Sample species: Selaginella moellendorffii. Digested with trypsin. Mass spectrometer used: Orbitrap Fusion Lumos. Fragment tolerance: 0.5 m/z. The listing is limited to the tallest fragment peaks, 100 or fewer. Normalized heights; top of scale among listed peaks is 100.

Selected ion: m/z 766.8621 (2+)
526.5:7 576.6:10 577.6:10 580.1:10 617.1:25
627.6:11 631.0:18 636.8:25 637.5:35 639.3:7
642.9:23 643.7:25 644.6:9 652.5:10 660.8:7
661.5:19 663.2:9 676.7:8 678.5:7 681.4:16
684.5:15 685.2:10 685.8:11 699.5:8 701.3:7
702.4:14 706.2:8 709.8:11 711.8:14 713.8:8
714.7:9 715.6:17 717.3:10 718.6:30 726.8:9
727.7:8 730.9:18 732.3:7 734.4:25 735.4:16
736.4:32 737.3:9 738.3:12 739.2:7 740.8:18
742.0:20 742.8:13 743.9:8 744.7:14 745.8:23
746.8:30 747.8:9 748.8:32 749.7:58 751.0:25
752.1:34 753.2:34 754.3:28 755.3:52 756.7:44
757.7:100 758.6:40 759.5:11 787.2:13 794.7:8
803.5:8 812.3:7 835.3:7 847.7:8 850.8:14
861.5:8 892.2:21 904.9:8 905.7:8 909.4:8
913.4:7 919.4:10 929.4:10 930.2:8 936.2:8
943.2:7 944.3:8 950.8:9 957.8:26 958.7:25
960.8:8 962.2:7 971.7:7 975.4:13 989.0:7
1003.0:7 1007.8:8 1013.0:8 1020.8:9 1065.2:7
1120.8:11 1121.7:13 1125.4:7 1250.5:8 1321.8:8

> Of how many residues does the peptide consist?
Residues: 13.

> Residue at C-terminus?
H, histidine.

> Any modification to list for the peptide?
None.

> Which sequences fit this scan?
  LVAEYWSSAQQNH: strong

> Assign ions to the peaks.
  660.8 y11(2+)
  684.5 y6
  757.7 parent-H2O(2+)

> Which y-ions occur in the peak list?
y6 and y11.

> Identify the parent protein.
ATP-binding cassette transporter, subfamily C, member 9, SmABCC9 (SmABCC9, D8RCF5), residues 1268 to 1280 (not unique: other genes encoding it, 1).

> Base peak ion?
mz=757.7; ion=parent-H2O(2+); description=the whole peptide after loss of water

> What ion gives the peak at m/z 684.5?
At m/z 684.5: y6, corresponding to the last 6 residues (SAQQNH), charge 1+.